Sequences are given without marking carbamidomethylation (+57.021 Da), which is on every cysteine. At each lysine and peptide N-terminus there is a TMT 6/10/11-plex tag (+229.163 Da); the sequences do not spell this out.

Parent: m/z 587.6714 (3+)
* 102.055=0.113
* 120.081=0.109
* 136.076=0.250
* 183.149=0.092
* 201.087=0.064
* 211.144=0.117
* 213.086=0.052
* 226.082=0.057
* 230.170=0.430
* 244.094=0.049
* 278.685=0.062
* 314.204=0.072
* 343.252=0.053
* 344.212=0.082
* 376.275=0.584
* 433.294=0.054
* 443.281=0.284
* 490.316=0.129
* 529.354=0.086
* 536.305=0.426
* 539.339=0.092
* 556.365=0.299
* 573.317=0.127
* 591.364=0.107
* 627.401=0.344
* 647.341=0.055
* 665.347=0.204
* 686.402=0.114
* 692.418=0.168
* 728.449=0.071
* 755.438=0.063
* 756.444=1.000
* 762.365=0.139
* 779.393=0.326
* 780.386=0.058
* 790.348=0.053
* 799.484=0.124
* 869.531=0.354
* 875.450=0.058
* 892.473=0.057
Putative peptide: NVLAELLNECK [confident]
Chemical formula: C71[13C]8H135N17[15N]2O23S | Theoretical neutral mass: 1759.9908 Da | Explained intensity: 73% | Bond coverage: 10 of 10 | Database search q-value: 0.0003 | From protein: TNF alpha induced protein 8 like 3 (TNFAIP8L3, A0A3Q3AZP2)
Interpreted peaks:
* 102.055=0.113 imm(E)
* 120.081=0.109 ?
* 136.076=0.250 ?
* 183.149=0.092 ?
* 201.087=0.064 internal-AE
* 211.144=0.117 ?
* 213.086=0.052 ?
* 226.082=0.057 internal-NE-H2O
* 230.170=0.430 intact tag
* 244.094=0.049 internal-NE
* 278.685=0.062 ?
* 314.204=0.072 ?
* 343.252=0.053 ?
* 344.212=0.082 b1+
* 376.275=0.584 y1+
* 433.294=0.054 ?
* 443.281=0.284 b2+
* 490.316=0.129 ?
* 529.354=0.086 ?
* 536.305=0.426 y2+
* 539.339=0.092 b3-NH3+
* 556.365=0.299 b3+
* 573.317=0.127 ?
* 591.364=0.107 ?
* 627.401=0.344 b4+
* 647.341=0.055 y3-H2O+
* 665.347=0.204 y3+
* 686.402=0.114 ?
* 692.418=0.168 ?
* 728.449=0.071 a5+
* 755.438=0.063 ?
* 756.444=1.000 b5+
* 762.365=0.139 y4-NH3+
* 779.393=0.326 y4+
* 780.386=0.058 ?
* 790.348=0.053 ?
* 799.484=0.124 ?
* 869.531=0.354 b6+
* 875.450=0.058 y5-NH3+
* 892.473=0.057 y5+

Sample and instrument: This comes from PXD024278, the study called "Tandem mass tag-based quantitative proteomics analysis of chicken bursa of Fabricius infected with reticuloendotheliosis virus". The sample under study is from Gallus gallus. The study examines how reticuloendotheliosis virus infection changes the proteome of the chicken bursa of Fabricius over time. Uninfected control chickens were compared with chickens 7, 14, 21 and 28 days after intraperitoneal infection, three chickens per group, using TMT labelling with all groups pooled in each multiplexed set. The sample: strain: specific-pathogen-free chicken; material: bursa of Fabricius; fraction: 5. Cleaved with trypsin. The measurements used Q Exactive Plus as the mass spectrometer and HCD for fragmentation.